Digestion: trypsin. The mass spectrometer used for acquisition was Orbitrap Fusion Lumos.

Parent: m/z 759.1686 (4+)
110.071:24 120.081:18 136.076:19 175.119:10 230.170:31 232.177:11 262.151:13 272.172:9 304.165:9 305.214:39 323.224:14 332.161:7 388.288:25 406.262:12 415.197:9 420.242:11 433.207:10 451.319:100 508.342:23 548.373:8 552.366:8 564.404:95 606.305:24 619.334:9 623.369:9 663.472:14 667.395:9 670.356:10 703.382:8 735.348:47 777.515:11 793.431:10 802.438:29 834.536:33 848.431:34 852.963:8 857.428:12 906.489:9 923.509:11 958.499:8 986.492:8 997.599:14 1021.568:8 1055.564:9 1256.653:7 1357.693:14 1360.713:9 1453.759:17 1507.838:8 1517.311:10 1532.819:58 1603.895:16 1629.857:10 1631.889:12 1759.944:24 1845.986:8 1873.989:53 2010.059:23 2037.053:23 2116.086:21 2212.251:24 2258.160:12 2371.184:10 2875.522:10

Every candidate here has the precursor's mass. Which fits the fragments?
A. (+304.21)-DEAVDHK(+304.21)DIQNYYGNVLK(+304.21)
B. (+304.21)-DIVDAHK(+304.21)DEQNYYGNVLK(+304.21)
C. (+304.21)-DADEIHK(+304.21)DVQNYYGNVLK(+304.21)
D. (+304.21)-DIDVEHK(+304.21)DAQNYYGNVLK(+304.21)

(+304.21)-DADEIHK(+304.21)DVQNYYGNVLK(+304.21), labeled C. Matched fragment ions of the b and y series: 12 for A, 12 for B, 16 for C and 12 for D.

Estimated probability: 0.99
Peak assignments: 110.071 imm H; 136.076 imm Y; 305.214 intact tag; 420.242 b(1); 451.319 y(1); 564.404 y(2); 606.305 b(3); 663.472 y(3); 735.348 b(4); 777.515 y(4); 834.536 y(5); 848.431 b(5); 997.599 y(6); 1532.819 b(8); 1603.895 a(9); 1631.889 b(9); 1759.944 b(10); 1845.986 a(11); 1873.989 b(11); 2037.053 b(12); 2371.184 b(15)